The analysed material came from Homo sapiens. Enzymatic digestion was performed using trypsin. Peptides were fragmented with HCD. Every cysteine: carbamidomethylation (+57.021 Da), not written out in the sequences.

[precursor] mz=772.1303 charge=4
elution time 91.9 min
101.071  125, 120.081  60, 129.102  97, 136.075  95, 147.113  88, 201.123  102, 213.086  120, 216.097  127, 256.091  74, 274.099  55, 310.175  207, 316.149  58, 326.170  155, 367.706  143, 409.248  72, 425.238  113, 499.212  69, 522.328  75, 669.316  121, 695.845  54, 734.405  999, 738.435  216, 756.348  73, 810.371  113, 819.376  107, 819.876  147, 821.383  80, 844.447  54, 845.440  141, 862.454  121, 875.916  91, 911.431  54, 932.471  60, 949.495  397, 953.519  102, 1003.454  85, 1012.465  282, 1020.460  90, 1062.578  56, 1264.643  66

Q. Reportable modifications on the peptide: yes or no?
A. No modifications to list.

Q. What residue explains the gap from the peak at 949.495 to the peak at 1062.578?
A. The gap equals 113.083 and corresponds to leucine or isoleucine (L/I), which has a residue mass of 113.084.

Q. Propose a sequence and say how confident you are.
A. TPDGQGLSTYKELCSLASDLSQPDLVYK (prob. 98%)

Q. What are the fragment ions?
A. 147.11: y1, 310.18: y2, 409.25: y3, 522.33: y4, 734.41: y6, 367.71: y6(2+), 862.45: y7, 949.50: y8, 1062.58: y9, 1264.64: y11, 499.21: b5, 669.32: b7, 756.35: b8, 1020.46: b10, 695.85: b13(2+), 819.38: b15(2+), 875.92: b16(2+), 911.43: b17(2+), 1012.47: b19(2+), 129.10: y1-H2O, 844.45: y7-H2O, 845.44: y7-NH3, 932.47: y8-NH3, 810.37: b15-H2O(2+), 201.12: internal LS, 213.09: internal PD, 216.10: internal SQ, 316.15: internal SDL, 326.17: internal PDL, 425.24: internal PDLV, 101.07: imm. Q, 136.08: imm. Y, 819.88: b15(2+) iso1

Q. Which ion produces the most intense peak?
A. The signal at m/z 734.405 is annotated y6: the last 6 residues (PDLVYK), charge 1+.